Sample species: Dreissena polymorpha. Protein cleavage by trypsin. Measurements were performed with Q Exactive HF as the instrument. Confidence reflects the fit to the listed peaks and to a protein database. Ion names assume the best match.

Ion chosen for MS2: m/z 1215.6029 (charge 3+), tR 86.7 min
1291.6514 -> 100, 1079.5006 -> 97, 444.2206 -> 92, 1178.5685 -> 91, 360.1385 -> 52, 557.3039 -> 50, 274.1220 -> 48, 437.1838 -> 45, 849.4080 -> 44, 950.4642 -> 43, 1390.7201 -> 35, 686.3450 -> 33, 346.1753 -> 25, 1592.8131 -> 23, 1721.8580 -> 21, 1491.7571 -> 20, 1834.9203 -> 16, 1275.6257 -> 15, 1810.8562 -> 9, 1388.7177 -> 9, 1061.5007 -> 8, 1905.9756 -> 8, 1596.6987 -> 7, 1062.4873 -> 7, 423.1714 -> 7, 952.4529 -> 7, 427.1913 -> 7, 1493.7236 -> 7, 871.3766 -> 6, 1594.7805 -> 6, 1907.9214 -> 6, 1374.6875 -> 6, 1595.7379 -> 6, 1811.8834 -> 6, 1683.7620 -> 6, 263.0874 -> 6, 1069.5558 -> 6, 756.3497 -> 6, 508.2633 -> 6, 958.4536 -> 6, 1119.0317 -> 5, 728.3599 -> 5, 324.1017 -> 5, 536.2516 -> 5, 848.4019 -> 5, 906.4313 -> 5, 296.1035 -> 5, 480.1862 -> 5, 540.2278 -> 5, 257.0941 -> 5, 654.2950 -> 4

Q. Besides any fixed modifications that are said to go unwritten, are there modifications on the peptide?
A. Yes. Modification entry: carbamidomethylation on C2.

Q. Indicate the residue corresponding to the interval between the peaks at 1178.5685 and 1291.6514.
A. The difference is 113.0829, which corresponds to leucine or isoleucine (L/I), residue mass 113.0841.

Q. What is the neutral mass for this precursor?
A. 3643.787 Da; that is (m/z − 1.00728) times 3.

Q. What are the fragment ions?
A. b2+ 274.1220, int. C[Carbamidomethyl]Y-CO 296.1035, int. C[Carbamidomethyl]Y 324.1017, int. C[Carbamidomethyl]YV 423.1714, y4-NH3+ 427.1913, b3+ 437.1838, y4+ 444.2206, b4+ 536.2516, y5+ 557.3039, y6+ 686.3450, y7+ 849.4080, y8+ 950.4642, y9+ 1079.5006, b19-H2O++ 1119.0317, y10+ 1178.5685, y11+ 1291.6514, y12+ 1390.7201, y13+ 1491.7571, y14+ 1592.8131, y15+ 1721.8580, b15+ 1810.8562, y17+ 1905.9756

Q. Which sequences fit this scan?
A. LC[Carbamidomethyl]YVGYDIEQEQKLALETTVLVETYELPDGR (confident)

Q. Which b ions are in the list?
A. b2, b3, b4 and b15.

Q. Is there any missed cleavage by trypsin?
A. Cleavage did not occur after K13; the total is 1.

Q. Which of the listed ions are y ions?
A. y4, y5, y6, y7, y8, y9, y10, y11, y12, y13, y14, y15 and y17.

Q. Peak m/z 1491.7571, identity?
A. What appears at m/z 1491.7571 is y13+, namely the last 13 residues (TVLVETYELPDGR), charge 1+.